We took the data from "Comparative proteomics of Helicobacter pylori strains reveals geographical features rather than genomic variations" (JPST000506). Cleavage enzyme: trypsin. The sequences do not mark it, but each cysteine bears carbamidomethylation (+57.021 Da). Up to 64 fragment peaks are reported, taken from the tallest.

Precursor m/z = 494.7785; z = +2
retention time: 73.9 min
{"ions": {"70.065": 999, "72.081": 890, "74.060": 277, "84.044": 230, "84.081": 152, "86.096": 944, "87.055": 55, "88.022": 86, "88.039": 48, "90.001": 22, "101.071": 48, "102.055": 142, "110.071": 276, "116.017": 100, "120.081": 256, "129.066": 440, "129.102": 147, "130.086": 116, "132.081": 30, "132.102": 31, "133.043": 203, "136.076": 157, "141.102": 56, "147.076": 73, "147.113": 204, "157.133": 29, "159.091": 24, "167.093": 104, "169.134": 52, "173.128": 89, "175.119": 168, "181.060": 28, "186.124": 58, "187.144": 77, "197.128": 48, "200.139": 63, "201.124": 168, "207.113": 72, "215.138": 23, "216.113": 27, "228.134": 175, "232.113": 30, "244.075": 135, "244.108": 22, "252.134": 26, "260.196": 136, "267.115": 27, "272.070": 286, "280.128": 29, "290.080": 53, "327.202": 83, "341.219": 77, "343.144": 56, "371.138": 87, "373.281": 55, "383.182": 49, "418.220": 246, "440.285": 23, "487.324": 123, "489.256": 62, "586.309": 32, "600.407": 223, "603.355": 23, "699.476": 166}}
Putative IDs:
* ECVLNILK (low, 50%)
* ECVLNLLK (low, 50%)
Peak annotations under the best match:
m/z 147.113: y1+ +K
m/z 260.196: y2+ +L
m/z 373.281: y3+ +I
m/z 487.324: y4+ +N
m/z 600.407: y5+ +L
m/z 699.476: y6+ +V
m/z 290.080: b2+ +EC
m/z 129.102: y1-H2O+
m/z 130.086: y1-NH3+
m/z 272.070: b2-H2O+
m/z 371.138: b3-H2O+
m/z 102.055: a1+
m/z 327.202: internal VLN
m/z 341.219: internal LNI
m/z 440.285: internal VLNI
m/z 72.081: Imm-V
m/z 84.044: Imm-E-H2O
m/z 84.081: Imm-K-NH3
m/z 86.096: Imm-L/I
m/z 87.055: Imm-N
m/z 133.043: Imm-C(cam)